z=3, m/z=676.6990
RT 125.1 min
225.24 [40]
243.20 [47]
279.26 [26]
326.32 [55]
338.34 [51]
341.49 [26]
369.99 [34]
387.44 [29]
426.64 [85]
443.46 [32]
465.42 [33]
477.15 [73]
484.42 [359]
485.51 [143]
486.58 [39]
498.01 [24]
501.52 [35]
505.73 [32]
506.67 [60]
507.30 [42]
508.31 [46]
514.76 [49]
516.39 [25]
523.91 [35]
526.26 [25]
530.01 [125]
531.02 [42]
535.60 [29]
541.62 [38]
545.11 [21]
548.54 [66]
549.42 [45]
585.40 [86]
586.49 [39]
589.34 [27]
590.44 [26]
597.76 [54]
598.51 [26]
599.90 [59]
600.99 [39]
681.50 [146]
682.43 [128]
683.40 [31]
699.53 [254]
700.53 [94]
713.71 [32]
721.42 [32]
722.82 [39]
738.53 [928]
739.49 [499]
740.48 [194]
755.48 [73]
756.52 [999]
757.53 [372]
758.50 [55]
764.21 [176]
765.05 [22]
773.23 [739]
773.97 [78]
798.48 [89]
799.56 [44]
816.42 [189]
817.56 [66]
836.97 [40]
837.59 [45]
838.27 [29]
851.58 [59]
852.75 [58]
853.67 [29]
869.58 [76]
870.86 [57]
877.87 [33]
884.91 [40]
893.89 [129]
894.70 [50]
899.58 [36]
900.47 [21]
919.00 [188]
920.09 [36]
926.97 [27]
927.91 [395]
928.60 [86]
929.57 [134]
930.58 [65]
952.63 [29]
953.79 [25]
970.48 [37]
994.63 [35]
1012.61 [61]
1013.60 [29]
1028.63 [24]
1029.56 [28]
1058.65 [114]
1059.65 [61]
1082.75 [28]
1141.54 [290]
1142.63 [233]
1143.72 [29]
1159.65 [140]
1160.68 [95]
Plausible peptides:
  SHIYDSILETIGNTPIVR	almost certain
Backbone bonds with an ion: 12 of 17
Protein: Cystathionine beta-synthase (Bd3796, Q6MGX3)
Position in protein: 2-19
Observed mass: 2027.075 Da
Stretches of unproven order: S1-H2, Y4-I7, I16-V17
Assignments: y7+ at 756.52, y7-H2O+ at 738.53, b14++ at 773.23, y7-H2O+ isotope at 739.49, b17++ at 927.91, y7+ isotope at 757.53, y4+ at 484.42, b10-H2O+ at 1141.54, y6+ at 699.53, b10-H2O+ isotope at 1142.63, b7+ at 816.42, b14-H2O++ or y14++ at 764.21, y6-H2O+ at 681.50, y4+ isotope at 485.51, b10+ at 1159.65, b8+ at 929.57, b9++ at 530.01, b9+ at 1058.65, b10+ isotope at 1160.68, y6+ isotope at 700.53, b7-H2O+ at 798.48, y5+ at 585.40, y8+ at 869.58, b7+ isotope at 817.56, b8+ isotope at 930.58, b9+ isotope at 1059.65, y8-H2O+ at 851.58, b3+ at 338.34, b7-H2O+ isotope at 799.56, b2+ at 225.24, y5+ isotope at 586.49, y3+ at 387.44

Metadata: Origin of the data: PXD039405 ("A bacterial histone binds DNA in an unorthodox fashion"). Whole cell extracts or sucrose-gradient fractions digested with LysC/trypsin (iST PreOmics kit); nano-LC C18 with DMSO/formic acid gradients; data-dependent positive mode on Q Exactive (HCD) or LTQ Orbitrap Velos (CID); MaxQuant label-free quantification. Experimental condition: organism: Bdellovibrio bacteriovorus; material: cells; extract: sucrose gradient top fraction (soluble cytosolic proteins); method: LTQ Orbitrap Velos, CID, 120 min stepped gradient. Proteolysis was carried out with trypsin. Fragmentation method: CID. Low-resolution MS/MS; allow 0.5 m/z on fragment masses.